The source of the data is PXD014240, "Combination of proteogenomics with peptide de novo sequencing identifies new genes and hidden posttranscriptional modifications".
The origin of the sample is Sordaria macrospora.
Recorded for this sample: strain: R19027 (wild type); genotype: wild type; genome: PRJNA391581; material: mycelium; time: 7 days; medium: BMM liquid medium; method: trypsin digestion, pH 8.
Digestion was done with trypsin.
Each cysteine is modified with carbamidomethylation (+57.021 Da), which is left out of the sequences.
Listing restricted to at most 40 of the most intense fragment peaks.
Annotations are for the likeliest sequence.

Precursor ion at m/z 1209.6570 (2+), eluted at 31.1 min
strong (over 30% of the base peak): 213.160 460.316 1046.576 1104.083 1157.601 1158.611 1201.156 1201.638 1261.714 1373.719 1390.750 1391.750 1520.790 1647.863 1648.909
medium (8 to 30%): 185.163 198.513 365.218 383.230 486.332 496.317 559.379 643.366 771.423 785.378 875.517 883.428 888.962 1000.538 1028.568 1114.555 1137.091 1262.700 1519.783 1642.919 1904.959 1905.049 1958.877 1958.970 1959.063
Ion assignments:
y4: 460.316
y5 +V: 559.379
y8 +STQ: 875.517
y10 +GN: 1046.576
y12 +SK: 1261.714
y13 +E: 1390.750
y14 +E: 1519.783
y15 +K: 1647.863
y17 +EQ: 1904.959
b2 +IV: 213.160
b6: 643.366
b7 +Q: 771.423
b9 +KE: 1028.568
b10 +E: 1157.601
b18: 1958.970
y13-NH3: 1373.719
y18-H2O 2+: 1000.538
b4-H2O: 383.230
b5-H2O: 496.317
a2: 185.163
parent-NH3 2+: 1201.156
b10 isotope: 1158.611
y13 isotope: 1391.750
First choice: IVTSIEQKEESKGNSTQVSLIK
Conf.: 99%
Modified residues: none; Calculated mass: 2417.3013 Da; Error: -0.8 ppm; Share of listed intensity explained: 67%; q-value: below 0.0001; Protein's organism: Sordaria macrospora; Precursor neutral mass: 2417.299 Da; Order not shown by the fragments: I1-V2, T3-I5, S11-K12, G13-N14, S15-Q17, S19-K22